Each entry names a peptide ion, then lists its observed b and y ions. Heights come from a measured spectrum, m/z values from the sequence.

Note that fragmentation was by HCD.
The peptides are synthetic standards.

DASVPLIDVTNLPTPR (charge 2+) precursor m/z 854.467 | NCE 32
BEGIN PEAKS
* 187.071[0.130] "b2"
* 272.172[0.040] "y2"
* 274.103[0.260] "b3"
* 373.172[0.020] "b4"
* 470.272[0.180] "y4"
* 583.356[0.060] "y5"
* 668.385[0.170] "y12^2"
* 697.399[0.070] "y6"
* 717.919[0.010] "y13^2"
* 798.447[0.190] "y7"
* 897.515[0.180] "y8"
* 1012.542[0.370] "y9"
* 1125.626[0.250] "y10"
* 1238.710[0.080] "y11"
* 1335.763[1.000] "y12"
END PEAKS

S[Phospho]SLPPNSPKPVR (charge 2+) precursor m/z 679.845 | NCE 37
BEGIN PEAKS
* 175.119[0.080] "y1"
* 255.038[0.030] "b2"
* 342.214[0.010] "y6^2"
* 368.122[0.040] "b3"
* 371.240[0.060] "y3"
* 399.235[0.030] "y7^2"
* 447.761[0.250] "y8^2"
* 496.288[1.000] "y9^2"
* 499.335[0.010] "y4"
* 596.388[0.100] "y5"
* 683.420[0.070] "y6"
* 797.463[0.070] "y7"
* 894.516[0.300] "y8"
* 991.568[0.340] "y9"
END PEAKS

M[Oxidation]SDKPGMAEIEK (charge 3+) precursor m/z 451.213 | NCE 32
BEGIN PEAKS
* 147.113[0.600] "y1"
* 195.123[0.010] "y3^2"
* 235.075[0.050] "b2"
* 276.155[0.310] "y2"
* 350.102[0.020] "b3"
* 360.683[0.010] "y6^2"
* 389.239[0.400] "y3"
* 437.721[0.290] "y8^2"
* 478.197[0.010] "b4"
* 482.199[0.010] "b9^2"
* 501.768[0.200] "y9^2"
* 518.282[0.360] "y4"
* 559.282[0.080] "y10^2"
* 589.319[0.650] "y5"
* 602.798[0.140] "y11^2"
* 632.271[0.020] "b6"
* 720.360[0.100] "y6"
* 777.381[0.220] "y7"
* 834.348[0.020] "b8"
* 874.434[1.000] "y8"
* 963.391[0.040] "b9"
END PEAKS

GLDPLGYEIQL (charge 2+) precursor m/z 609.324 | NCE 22
BEGIN PEAKS
* 132.102[0.580] "y1"
* 171.113[0.270] "b2"
* 260.160[0.530] "y2"
* 286.140[0.460] "b3"
* 383.193[0.270] "b4"
* 502.287[0.440] "y4"
* 553.298[0.280] "b6"
* 716.361[1.000] "b7"
* 845.404[0.550] "b8"
* 932.509[0.560] "y8"
* 958.488[0.570] "b9"
* 1086.547[0.350] "b10"
END PEAKS

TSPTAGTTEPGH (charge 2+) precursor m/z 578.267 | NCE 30
BEGIN PEAKS
* 156.077[0.080] "y1"
* 189.087[0.080] "b2"
* 213.098[0.020] "y2"
* 310.151[0.350] "y3"
* 439.194[0.020] "y4"
* 458.225[0.020] "b5"
* 484.228[1.000] "y10^2"
* 527.744[0.040] "y11^2"
* 540.241[0.040] "y5"
* 641.289[0.060] "y6"
* 698.310[0.180] "y7"
* 769.348[0.200] "y8"
* 870.395[0.120] "y9"
* 967.448[0.110] "y10"
END PEAKS